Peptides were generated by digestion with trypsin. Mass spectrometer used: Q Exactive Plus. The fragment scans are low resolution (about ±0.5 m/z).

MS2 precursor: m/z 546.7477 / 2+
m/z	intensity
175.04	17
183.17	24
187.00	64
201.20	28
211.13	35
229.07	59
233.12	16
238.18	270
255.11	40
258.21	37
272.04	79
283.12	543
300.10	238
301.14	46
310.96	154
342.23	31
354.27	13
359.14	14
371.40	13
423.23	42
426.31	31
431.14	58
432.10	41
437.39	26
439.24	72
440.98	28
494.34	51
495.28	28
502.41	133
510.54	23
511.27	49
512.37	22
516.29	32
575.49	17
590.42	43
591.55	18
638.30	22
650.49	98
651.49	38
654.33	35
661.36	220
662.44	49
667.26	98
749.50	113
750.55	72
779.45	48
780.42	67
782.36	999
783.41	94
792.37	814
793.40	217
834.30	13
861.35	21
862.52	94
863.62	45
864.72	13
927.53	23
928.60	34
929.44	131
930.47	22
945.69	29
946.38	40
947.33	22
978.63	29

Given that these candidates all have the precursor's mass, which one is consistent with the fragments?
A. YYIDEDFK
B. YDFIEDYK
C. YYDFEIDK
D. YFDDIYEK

Chosen: D (YFDDIYEK).

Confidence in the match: 0.99
Assignments: y2-H2O (258.21); a2 (283.12); b2 (310.96); b3 (426.31); y3 (439.24); b5 (654.33); y5 (667.26); y6 (782.36); y6 iso1 (783.41); y7 (929.44); y7 iso1 (930.47); b7 (946.38); b7 iso1 (947.33)